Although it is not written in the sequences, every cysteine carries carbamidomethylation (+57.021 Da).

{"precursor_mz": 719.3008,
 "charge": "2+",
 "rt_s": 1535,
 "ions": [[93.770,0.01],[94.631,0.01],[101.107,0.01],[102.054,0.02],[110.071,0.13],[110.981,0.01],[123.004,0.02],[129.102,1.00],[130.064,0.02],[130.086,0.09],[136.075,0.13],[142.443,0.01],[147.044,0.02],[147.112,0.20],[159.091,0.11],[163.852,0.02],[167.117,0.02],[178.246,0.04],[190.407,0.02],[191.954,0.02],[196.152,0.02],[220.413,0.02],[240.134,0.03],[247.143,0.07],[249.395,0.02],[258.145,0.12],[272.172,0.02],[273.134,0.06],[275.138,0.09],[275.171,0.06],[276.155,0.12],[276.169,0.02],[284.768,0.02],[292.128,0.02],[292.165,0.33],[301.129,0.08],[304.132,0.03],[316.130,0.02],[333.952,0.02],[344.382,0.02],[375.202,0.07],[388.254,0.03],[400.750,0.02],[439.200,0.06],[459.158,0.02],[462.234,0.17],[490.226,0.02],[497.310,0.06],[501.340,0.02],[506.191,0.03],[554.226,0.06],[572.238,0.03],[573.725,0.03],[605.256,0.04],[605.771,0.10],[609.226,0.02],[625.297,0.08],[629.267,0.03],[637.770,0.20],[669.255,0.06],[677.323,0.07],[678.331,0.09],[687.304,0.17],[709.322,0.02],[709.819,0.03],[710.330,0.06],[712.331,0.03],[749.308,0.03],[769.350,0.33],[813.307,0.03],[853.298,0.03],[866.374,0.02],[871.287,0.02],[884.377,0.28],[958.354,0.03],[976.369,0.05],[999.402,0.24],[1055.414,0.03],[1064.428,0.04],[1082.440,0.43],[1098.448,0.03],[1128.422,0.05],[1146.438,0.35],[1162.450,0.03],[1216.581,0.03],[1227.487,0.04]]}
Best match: YKM[Oxidation]DN[Deamidated]GSYWEK (very high, 99%)
Precursor mass error: -3.3 ppm | Matched intensity: 78% | Bonds covered: 10 of 10 | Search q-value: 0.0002
Fragment annotation:
101.107: imm(K)
102.054: imm(E)
129.102: y1-18
130.086: y1-17
136.075: imm(Y)
147.112: y1
159.091: imm(W)
258.145: y2-18
275.138: b2-17
276.155: y2
292.165: b2
316.130: int WE
375.202: b3-64
439.200: b3
462.234: y3
490.226: b4-64
506.191: int KM[Oxidation]DN[Deamidated]
554.226: b4
573.725: y9^2+
605.256: b5-64
605.771: y10-64^2+
625.297: y4
637.770: y10^2+
669.255: b5
687.304: precursor-64^2+
712.331: y5
749.308: b7-64
769.350: y6
813.307: b7
866.374: y7-18
884.377: y7
958.354: b8-18
976.369: b8
999.402: y8
1082.440: y9-64
1098.448: b9-64
1128.422: y9-18
1146.438: y9
1162.450: b9
1227.487: b10-64

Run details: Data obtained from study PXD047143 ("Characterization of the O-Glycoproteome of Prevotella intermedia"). This one is from Prevotella intermedia ATCC 25611 = DSM 20706. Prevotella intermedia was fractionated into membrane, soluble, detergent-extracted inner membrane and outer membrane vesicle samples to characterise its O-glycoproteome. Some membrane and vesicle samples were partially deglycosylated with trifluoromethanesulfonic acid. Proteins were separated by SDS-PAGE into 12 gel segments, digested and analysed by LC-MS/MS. Recorded for this sample: strain: ATCC 25611. The digestion used trypsin. The mass spectrometer was Orbitrap Fusion Lumos.